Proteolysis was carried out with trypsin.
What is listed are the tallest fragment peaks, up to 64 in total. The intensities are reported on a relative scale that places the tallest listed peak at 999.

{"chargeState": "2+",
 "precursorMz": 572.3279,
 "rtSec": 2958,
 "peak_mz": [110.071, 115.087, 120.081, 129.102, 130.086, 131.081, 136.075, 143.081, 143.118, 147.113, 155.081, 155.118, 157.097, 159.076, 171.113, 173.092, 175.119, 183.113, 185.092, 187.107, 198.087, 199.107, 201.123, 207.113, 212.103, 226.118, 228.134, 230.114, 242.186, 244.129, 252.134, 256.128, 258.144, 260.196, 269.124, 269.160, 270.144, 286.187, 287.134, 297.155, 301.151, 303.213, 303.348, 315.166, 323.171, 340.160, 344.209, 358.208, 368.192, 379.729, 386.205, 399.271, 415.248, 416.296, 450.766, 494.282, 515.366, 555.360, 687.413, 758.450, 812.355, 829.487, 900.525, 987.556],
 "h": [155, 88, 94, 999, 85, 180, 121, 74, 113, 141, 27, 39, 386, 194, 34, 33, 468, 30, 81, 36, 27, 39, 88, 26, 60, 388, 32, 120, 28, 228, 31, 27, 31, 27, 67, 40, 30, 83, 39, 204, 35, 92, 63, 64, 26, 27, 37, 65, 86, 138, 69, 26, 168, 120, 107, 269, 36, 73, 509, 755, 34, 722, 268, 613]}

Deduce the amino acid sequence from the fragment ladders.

At charge 2+, a precursor m/z of 572.3279 gives a neutral mass of 1142.641 Da.

Stepping through the y ions from the C-terminus, beginning from water plus a proton (19.018):
y1 175.119: +156.101 = R
y2 303.213: +128.094 = K
y3 416.296: +113.083 = L/I
y4 515.366: +99.070 = V
y6 687.413: +172.047 = possibly D + G (order not shown)
y7 758.450: +71.037 = A
y8 829.487: +71.037 = A
y9 900.525: +71.038 = A
y10 987.556: +87.031 = S
Going from the last y ion to the whole peptide (MH+): 156.09 = possibly R, or G + V (order not shown)

The b ions, taken from the N-terminus, build up from a proton (1.007):
b ion 157.097: +156.090 = possibly R, or G + V (order not shown)
b ion 244.129: +87.032 = S
b ion 315.166: +71.037 = A
b ion 386.205: +71.039 = A

Together the steps give <156.090>SAAA<172.047>VLKR, with each open stretch written as its mass. Each L may be isoleucine.

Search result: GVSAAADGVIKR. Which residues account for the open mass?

156.090: GV, 156.090 by calculation
172.047: DG, 172.048 by calculation
Calculated mass 1142.641 Da; observed 1142.641 Da.

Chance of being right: 0.99
Fragment assignments: 115.087 AA-28 internal, 129.102 a2, 131.081 SA-28 internal, 143.081 AA internal, 157.097 b2, 159.076 SA internal, 175.119 y1, 187.107 VS internal, 212.103 SAA-18 internal, 226.118 b3-18, 230.114 SAA internal, 242.186 IK internal, 244.129 b3, 258.144 VSA internal, 286.187 y2-17, 297.155 b4-18, 301.151 SAAA internal, 303.213 y2, 315.166 b4, 344.209 y6^2, 358.208 a5, 368.192 b5-18, 379.729 y7^2, 386.205 b5, 399.271 y3-17, 415.248 y8^2, 416.296 y3, 450.766 y9^2, 494.282 y10^2, 515.366 y4, 555.360 y5-17, 687.413 y6, 758.450 y7, 829.487 y8, 900.525 y9, 987.556 y10